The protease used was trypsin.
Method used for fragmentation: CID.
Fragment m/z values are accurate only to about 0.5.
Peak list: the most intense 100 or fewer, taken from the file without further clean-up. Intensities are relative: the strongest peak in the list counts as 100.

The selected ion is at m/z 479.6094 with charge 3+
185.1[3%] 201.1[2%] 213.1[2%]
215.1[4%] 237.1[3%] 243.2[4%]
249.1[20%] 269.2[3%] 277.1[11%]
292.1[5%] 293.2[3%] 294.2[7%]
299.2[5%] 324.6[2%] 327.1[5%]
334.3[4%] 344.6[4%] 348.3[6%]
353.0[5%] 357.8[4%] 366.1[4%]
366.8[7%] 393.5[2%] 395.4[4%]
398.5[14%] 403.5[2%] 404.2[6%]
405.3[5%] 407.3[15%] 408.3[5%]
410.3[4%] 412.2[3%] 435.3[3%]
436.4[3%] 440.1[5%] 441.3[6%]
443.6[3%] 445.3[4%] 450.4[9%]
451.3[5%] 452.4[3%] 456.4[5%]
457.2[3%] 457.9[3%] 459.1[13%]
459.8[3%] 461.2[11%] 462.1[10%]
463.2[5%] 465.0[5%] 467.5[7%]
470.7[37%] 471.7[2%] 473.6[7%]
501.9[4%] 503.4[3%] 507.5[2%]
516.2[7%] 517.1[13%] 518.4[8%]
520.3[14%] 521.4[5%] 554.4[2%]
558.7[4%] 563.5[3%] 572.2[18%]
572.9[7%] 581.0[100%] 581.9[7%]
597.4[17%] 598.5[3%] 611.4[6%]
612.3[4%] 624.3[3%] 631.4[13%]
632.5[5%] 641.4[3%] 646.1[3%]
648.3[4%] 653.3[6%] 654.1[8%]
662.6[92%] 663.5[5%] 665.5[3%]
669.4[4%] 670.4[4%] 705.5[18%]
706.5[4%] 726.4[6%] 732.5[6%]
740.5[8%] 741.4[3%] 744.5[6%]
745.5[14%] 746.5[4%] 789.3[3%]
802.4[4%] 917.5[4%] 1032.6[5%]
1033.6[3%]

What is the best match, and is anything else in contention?
LYKPTEGQILFK, 99%

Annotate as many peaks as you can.
a(2) at 249.1 | b(2) at 277.1 | y(2) at 294.2 | y(3) at 407.3 | y(3) 13C at 408.3 | b(8)-H2O^2+ at 450.4 | b(8)^2+ or y(8)-H2O^2+ at 459.1 | y(9)^2+ at 517.1 | y(4) at 520.3 | y(4) 13C at 521.4 | b(10)^2+ or y(10)-H2O^2+ at 572.2 | y(10)^2+ at 581.0 | y(5)-NH3 at 631.4 | y(5)-NH3 13C at 632.5 | y(11)^2+ at 662.6 | y(6) at 705.5 | y(6) 13C at 706.5 | b(7) at 789.3 | y(9) at 1032.6 | y(9) 13C at 1033.6

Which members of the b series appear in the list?
b2 and b7.

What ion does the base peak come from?
The signal at m/z 581.0 corresponds to y(10)^2+, namely the last 10 residues (KPTEGQILFK), charge 2+.

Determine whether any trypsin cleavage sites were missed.
Zero.